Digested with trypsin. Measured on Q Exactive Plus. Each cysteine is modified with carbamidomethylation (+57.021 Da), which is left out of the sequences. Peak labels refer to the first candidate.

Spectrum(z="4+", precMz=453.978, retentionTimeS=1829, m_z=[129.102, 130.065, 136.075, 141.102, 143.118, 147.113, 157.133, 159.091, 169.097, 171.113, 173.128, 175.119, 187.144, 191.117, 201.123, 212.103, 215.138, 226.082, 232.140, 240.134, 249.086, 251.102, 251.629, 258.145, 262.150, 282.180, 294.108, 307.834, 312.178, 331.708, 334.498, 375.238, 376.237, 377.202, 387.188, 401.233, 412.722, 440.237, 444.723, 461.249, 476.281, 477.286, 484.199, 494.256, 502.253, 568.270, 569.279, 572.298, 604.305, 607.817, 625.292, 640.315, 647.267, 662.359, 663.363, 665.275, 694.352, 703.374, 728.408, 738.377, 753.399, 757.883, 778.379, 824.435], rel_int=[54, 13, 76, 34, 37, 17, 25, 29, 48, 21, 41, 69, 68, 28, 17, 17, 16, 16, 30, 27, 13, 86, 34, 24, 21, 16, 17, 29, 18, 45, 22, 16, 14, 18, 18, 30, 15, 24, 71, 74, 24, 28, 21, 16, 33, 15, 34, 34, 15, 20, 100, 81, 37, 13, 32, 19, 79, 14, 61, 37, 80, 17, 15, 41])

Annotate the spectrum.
{"175.119": "y1 +R", "312.178": "y2 +H", "440.237": "y3 +Q", "569.279": "y4 +E", "640.315": "y5 +A", "753.399": "y6 +L", "377.202": "y6^2+", "824.435": "y7 +A", "412.722": "y7^2+", "461.249": "y8^2+ +P", "307.834": "y8^3+", "778.379": "y13^2+", "258.145": "b2 +EK", "387.188": "b3 +E", "665.275": "b5 +DY", "240.134": "b2-18", "484.199": "b4-18", "647.267": "b5-18", "282.180": "PAL internal", "136.075": "Imm-Y"}

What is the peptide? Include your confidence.
EKEDYINPALAEQHR
Confidence: 99%
Competing matches: none found

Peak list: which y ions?
y1, y2, y3, y4, y5, y6, y7, y8 and y13.

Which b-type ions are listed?
b2, b3 and b5.